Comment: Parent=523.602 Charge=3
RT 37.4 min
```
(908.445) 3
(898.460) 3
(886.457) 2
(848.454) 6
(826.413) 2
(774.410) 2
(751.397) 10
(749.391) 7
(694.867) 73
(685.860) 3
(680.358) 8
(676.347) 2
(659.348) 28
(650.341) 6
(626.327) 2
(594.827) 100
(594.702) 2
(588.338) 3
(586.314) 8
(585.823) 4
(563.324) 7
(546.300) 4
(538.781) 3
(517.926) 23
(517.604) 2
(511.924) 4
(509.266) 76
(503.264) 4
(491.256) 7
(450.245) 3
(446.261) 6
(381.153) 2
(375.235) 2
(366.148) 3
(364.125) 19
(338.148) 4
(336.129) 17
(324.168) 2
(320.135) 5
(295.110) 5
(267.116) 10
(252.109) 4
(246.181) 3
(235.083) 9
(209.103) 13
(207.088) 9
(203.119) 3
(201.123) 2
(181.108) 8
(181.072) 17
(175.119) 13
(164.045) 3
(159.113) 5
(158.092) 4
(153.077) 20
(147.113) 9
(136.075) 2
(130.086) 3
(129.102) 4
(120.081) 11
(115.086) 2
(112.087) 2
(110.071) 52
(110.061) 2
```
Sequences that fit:
1. (+43.01)-HAEPSRVGELFQR, 0.75
2. other, 0.25
Measured neutral mass: 1567.784 Da
Peak identities: y1 +R 175.119; y3 +FQ 450.245; y4 +L 563.324; y6 +GE 749.391; y7 +V 848.454; y9(2+) +SR 546.300; y10(2+) +P 594.827; y11(2+) +E 659.348; y12(2+) +A 694.867; b1 +(+43.01)-H 181.072; b2 +A 252.109; b3 +E 381.153; y1-NH3 158.092; y10-H2O(2+) 585.823; y10-NH3(2+) 586.314; y11-H2O(2+) 650.341; y12-H2O(2+) 685.860; a1 153.077; prec-NH3(3+) 517.926; int(PSRVGE) 626.327; Imm-H 110.071; Imm-R-NH3 112.087; Imm-F 120.081

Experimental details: Species in the dataset: Homo sapiens and Mus musculus. Conditions of this sample: strain: C57BL/6; material: cerebellum; genotype: Sacs knockout; extract: whole tissue lysate (8 M urea); method: Orbitrap Exploris 480. enzyme=trypsin. Fragmentation: HCD.